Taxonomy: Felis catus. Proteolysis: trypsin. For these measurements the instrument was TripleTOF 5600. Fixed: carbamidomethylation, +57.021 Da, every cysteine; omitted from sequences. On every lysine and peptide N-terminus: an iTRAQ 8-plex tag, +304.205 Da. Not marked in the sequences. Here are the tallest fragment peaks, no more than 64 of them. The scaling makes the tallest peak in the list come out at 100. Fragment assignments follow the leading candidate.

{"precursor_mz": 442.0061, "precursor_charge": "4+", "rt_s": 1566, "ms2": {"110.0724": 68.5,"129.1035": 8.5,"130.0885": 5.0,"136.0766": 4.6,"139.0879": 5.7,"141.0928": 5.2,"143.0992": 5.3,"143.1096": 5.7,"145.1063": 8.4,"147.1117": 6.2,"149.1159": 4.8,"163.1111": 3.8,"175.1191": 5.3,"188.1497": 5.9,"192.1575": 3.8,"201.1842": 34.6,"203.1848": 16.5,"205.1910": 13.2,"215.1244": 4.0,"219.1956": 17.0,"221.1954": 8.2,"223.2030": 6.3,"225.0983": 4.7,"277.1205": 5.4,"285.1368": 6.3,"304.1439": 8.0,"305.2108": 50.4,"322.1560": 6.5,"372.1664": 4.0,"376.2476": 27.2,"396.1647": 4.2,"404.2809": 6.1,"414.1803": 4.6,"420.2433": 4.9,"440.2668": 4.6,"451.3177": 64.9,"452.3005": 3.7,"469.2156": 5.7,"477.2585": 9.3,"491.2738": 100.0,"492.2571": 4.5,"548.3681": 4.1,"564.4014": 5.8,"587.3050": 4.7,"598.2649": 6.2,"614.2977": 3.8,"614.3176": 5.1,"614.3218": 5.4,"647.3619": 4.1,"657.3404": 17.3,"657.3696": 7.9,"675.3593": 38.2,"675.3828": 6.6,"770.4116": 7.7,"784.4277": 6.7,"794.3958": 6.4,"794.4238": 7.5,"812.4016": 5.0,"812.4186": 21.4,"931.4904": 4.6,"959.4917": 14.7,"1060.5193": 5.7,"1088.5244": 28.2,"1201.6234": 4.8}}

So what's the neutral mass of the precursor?
By the relation M = (m/z − 1.00728) × 4, M is 1763.995 Da.

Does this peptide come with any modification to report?
No.

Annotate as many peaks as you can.
451.3177 -> y1 | 564.4014 -> y2 | 376.2476 -> b1 | 491.2738 -> b2 | 675.3593 -> b4 | 812.4186 -> b5 | 959.4917 -> b6 | 1088.5244 -> b7 | 1201.6234 -> b8 | 657.3404 -> b4-18 | 794.4238 -> b5-18 | 647.3619 -> a4 | 784.4277 -> a5 | 931.4904 -> a6 | 225.0983 -> internal SH | 372.1664 -> internal SHF | 469.2156 -> internal PSHF | 598.2649 -> internal PSHFE | 110.0724 -> immonium H | 305.2108 -> whole tag

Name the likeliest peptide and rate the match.
ADPSHFELLK
Match probability: 99%

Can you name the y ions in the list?
y1 and y2.